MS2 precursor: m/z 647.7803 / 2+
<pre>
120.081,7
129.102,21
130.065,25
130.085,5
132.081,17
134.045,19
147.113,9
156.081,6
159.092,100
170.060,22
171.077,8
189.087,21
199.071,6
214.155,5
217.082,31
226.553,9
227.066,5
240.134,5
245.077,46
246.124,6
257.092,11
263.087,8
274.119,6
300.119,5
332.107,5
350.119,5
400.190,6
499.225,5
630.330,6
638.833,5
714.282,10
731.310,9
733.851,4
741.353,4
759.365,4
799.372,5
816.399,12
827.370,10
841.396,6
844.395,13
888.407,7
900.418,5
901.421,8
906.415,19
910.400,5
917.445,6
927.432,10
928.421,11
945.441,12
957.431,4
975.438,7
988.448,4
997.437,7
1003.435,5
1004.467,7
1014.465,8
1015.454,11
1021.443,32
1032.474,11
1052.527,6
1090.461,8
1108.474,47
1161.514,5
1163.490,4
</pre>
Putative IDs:
#1 WSDGREITSED	99%
Monoisotopic mass: 1293.5473 Da; Explained intensity: 67%; Bond coverage: 8 of 10; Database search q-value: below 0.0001; Residues the ladder does not order: G4-E6
Assignments:
159.092 imm W
1108.474 y10+
245.077 y2-H2O+
1021.443 y9+
217.082 internal-SE
189.087 internal-TS
134.045 y1+
906.415 y8+
844.395 b7+
945.441 b8+
816.399 a7+
928.421 b8-NH3+
1015.454 b9-NH3+
1032.474 b9+
927.432 b8-H2O+
827.370 b7-NH3+
714.282 b6-NH3+
731.310 b6+
1090.461 y10-H2O+
1014.465 b9-H2O+
263.087 y2+
171.077 internal-TS-H2O
888.407 y8-H2O+
917.445 a8+
274.119 b2+
246.124 a2+
199.071 internal-SE-H2O
350.119 y3+
332.107 y3-H2O+
1003.435 y9-H2O+
1161.514 b10+

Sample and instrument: Organism(s): Fervidobacterium pennivorans DSM 9078. The digesting enzyme was trypsin. The instrument was Orbitrap Exploris 480.